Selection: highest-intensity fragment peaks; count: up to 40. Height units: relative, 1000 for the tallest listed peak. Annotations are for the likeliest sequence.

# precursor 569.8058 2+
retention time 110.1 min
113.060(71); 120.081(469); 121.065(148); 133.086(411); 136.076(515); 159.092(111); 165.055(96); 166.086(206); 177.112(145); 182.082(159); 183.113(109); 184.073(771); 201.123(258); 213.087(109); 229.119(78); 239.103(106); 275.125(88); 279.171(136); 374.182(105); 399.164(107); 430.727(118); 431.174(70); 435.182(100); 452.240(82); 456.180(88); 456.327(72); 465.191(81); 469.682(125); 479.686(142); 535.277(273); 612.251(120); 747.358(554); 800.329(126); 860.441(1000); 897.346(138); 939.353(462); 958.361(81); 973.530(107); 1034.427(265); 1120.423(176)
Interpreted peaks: y1 (166.086), y2 (279.171), b2 (275.125), b4 (535.277), b6 (747.358), b6^2 (374.182), b7 (860.441), b7^2 (430.727), b8 (973.530), imm F (120.081)
Call: HHFIPDLLF
Estimated probability: 99%
PTMs: none | Elemental formula: C57H79N13O12 | Calculated mass: 1137.5971 Da | Precursor error: -0.1 ppm | Explained intensity: 36% | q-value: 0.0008 | Measured neutral mass: 1137.597 Da | Order not fixed by the main ion series: F3-I4, P5-D6

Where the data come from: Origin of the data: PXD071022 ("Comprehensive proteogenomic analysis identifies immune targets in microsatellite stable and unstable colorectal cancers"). The sample under study is from Homo sapiens. The sample: material: primary tumor tissue (colon); clinical group: colorectal adenocarcinoma; extract: HLA class I peptides (W6/32 immunoprecipitation). The peptides were analyzed without enzymatic digestion. Measurements were performed with Orbitrap Ascend as the instrument.